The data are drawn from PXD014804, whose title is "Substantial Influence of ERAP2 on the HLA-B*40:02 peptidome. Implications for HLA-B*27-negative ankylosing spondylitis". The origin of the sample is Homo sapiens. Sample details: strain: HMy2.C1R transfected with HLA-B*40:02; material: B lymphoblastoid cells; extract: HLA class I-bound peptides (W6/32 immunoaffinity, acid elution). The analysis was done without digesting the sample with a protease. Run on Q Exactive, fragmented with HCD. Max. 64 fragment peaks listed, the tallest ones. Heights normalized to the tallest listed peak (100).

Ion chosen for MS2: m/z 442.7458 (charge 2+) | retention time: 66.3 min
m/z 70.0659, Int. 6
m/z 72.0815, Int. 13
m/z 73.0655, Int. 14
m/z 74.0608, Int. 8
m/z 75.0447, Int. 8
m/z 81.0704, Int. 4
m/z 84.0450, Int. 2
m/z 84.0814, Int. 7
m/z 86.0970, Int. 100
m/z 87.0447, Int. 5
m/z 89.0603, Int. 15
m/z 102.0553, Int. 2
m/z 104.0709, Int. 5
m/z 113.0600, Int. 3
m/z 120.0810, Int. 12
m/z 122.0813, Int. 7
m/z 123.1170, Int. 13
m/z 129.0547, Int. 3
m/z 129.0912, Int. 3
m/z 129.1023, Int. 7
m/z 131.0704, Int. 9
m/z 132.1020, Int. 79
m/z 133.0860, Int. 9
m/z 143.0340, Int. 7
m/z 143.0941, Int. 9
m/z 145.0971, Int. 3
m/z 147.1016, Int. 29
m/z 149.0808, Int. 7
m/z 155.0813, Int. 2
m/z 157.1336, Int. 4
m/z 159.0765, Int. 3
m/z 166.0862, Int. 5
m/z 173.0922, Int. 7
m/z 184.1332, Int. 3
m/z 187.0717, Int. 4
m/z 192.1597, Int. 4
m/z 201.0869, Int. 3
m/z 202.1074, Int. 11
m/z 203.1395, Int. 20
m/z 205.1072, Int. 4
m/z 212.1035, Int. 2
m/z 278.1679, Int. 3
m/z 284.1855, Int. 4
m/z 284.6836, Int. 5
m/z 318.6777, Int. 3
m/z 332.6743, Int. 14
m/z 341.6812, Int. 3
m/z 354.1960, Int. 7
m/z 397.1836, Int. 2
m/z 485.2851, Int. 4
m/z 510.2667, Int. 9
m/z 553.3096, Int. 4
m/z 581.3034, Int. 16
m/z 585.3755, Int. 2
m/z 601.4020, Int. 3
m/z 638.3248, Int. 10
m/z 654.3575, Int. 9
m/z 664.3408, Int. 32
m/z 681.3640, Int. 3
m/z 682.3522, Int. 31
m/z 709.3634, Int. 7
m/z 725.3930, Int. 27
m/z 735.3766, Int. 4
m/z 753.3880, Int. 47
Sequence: (-17.03)-QERLATAL
Confidence: 99%
Precursor mass error: +0.8 ppm | Matched intensity: 59% | Cleavages seen: 5 of 7 | Order not shown by the fragments: Q1-R3
Labelled peaks:
m/z 74.0608: imm. T
m/z 84.0450: a_1
m/z 86.0970: imm. L/I
m/z 102.0553: imm. E
m/z 132.1020: y_1
m/z 145.0971: int AT-CO
m/z 155.0813: int AT-H2O
m/z 173.0922: int AT
m/z 203.1395: y_2
m/z 332.6743: b_6-H2O(2+)
m/z 341.6812: b_6(2+)
m/z 397.1836: b_3
m/z 510.2667: b_4
m/z 553.3096: a_5
m/z 581.3034: b_5
m/z 654.3575: a_6
m/z 664.3408: b_6-H2O
m/z 682.3522: b_6
m/z 725.3930: a_7
m/z 735.3766: b_7-H2O
m/z 753.3880: b_7